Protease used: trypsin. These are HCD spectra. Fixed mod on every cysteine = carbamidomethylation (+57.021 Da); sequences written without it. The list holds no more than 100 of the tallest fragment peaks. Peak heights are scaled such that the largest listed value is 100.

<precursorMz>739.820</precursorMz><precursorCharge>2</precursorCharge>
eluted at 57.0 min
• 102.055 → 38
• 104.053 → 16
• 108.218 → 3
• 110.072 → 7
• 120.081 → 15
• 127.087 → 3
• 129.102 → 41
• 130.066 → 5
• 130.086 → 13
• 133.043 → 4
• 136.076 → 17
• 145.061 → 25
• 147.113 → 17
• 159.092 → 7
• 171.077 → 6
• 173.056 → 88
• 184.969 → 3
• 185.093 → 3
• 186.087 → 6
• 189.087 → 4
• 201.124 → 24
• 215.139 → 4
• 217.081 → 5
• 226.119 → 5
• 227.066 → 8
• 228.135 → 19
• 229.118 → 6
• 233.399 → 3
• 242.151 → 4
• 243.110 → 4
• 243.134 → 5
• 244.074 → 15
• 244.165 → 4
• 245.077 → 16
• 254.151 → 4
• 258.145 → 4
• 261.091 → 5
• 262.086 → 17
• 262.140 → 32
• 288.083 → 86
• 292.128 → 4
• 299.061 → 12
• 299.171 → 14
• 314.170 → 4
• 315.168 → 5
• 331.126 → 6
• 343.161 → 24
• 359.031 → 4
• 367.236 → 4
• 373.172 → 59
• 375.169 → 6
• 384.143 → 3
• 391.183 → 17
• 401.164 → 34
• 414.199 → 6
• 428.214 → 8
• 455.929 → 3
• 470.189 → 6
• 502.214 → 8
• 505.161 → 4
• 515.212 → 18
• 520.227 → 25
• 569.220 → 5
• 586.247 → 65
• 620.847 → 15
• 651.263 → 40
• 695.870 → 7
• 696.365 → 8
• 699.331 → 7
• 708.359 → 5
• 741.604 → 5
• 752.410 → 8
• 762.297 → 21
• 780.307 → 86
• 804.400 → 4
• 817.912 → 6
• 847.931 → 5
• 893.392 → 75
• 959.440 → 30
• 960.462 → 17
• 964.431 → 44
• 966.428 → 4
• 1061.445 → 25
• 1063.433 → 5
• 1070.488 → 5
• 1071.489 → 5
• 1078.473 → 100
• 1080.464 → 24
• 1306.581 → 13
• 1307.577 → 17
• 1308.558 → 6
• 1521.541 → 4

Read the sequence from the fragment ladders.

Neutral mass 1477.625 Da (precursor m/z 739.820, 2+).

y ladder (C-terminus first), start = water + proton (19.018):
y1 147.113: +128.095 = K
y2 262.140: +115.027 = D
y3 391.183: +129.043 = E
y4 520.227: +129.044 = E
y5 651.263: +131.036 = M
y6 780.307: +129.044 = E
y7 893.392: +113.085 = L/I
y8 964.431: +71.039 = A
y9 1078.473: +114.042 = N
y11 1306.581: +228.108 = a gap that fits D + L/I, or E + V, or M + P (order open)
Last y ion to whole peptide (MH+): 172.05 = a gap that fits D + G (order open)

b ions in order from the N-terminus, measured from a proton (1.007):
b? 173.056: +172.049 = a gap that fits D + G (order open)
b? 288.083: +115.027 = D
b? 401.164: +113.081 = L/I
b? 515.212: +114.048 = N
b? 586.247: +71.035 = A
b? 699.331: +113.084 = L/I

What the steps support is (172.049 Da)DLNALEMEEDK; they leave the rest open. Each L may be isoleucine.

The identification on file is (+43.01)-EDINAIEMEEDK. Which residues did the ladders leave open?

- (+43.01)-E: calculated 172.048, observed 172.049
Whole peptide: calculated 1477.624 Da, measured 1477.625.

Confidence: high
Annotated peaks:
y9 1078.47
b1 173.06
b2 288.08
y6 780.31
y7 893.39
b5 586.25
a3 373.17
y8 964.43
y1-H2O 129.10
y5 651.26
imm(E) 102.06
b3 401.16
y2 262.14
a1 145.06
y4 520.23
y9-NH3 1061.45
int(DIN) 343.16
int(DI-CO) 201.12
y6-H2O 762.30
int(IN) 228.14
b4 515.21
y1 147.11
y3 391.18
y11+i 1307.58
int(ED) 245.08
imm(M) 104.05
int(INA) 299.17
y11 1306.58
y1-NH3 130.09
int(NAIE) 428.21
y4-H2O 502.21
int(ED-H2O) 227.07
b6 699.33
int(DINA) 414.20
int(DI) 229.12
int(NA) 186.09
int(IE) 243.13
b5-NH3 569.22
int(EM) 261.09
int(ED-CO) 217.08
int(IE-CO) 215.14
int(AIE) 314.17
int(MEED) 505.16